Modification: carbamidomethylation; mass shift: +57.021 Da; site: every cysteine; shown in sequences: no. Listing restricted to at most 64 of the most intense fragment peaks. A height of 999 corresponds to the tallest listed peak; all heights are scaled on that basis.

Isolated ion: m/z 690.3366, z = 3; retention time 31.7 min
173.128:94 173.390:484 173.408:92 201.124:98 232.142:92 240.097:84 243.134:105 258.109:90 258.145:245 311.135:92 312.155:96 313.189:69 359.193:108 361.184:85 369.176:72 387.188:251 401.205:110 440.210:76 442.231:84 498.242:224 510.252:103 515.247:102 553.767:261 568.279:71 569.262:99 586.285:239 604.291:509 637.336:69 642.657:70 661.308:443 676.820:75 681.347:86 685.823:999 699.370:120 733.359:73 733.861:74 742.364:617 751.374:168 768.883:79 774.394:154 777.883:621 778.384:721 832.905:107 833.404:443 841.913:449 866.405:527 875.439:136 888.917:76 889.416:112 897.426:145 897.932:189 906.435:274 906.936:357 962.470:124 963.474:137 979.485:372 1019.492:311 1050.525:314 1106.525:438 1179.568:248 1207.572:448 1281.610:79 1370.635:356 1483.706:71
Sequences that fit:
* SGLEQAIYTSGSTIYHEGR (very high)
Elemental formula: C89H137N25O32 | Error: +0.9 ppm | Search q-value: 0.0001 | Protein match: DUF5666 domain-containing protein (FEAC_11710, A0A0D8FUU3) | Residues: 156-174 | Organism: Ferrimicrobium acidiphilum | Order not shown by the fragments: S1-L3, G18-R19
Annotated peaks: y2 = 232.142 | EQ-H2O internal = 240.097 | LE internal = 243.134 | EQ internal = 258.109 | b3 = 258.145 | QAI internal = 313.189 | a4 = 359.193 | y3 = 361.184 | b4-H2O = 369.176 | b4 = 387.188 | LEQA internal = 442.231 | y4 = 498.242 | y9 2+ = 510.252 | b5 = 515.247 | y10 2+ = 553.767 | b6-H2O = 568.279 | b6-NH3 = 569.262 | b6 = 586.285 | y11 2+ = 604.291 | y5 = 661.308 | y12-H2O 2+ = 676.820 | y12 2+ = 685.823 | b7 = 699.370 | y13-H2O 2+ = 733.359 | y13-H2O 2+ isotope = 733.861 | y13 2+ = 742.364 | y14-H2O 2+ = 768.883 | y6 = 774.394 | y14 2+ = 777.883 | y14 2+ isotope = 778.384 | y15-H2O 2+ = 832.905 | y15-NH3 2+ = 833.404 | y15 2+ = 841.913 | y7 = 875.439 | y16-H2O 2+ = 897.426 | y16-H2O 2+ isotope = 897.932 | y16 2+ = 906.435 | y16 2+ isotope = 906.936 | y8 = 962.470 | b9 = 963.474 | y9 = 1019.492 | y10 = 1106.525 | y11 = 1207.572 | y12 = 1370.635

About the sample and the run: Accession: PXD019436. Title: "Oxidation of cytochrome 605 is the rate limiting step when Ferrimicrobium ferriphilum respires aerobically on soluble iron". This sample is of Ferrimicrobium acidiphilum DSM 19497 origin. Sample conditions: run type: fraction series; strain: DSM 19497; material: cells; fraction: basic reverse phase fraction 09. Digestion of the proteins employed trypsin. The spectra come from Orbitrap Fusion, and fragmentation was by HCD.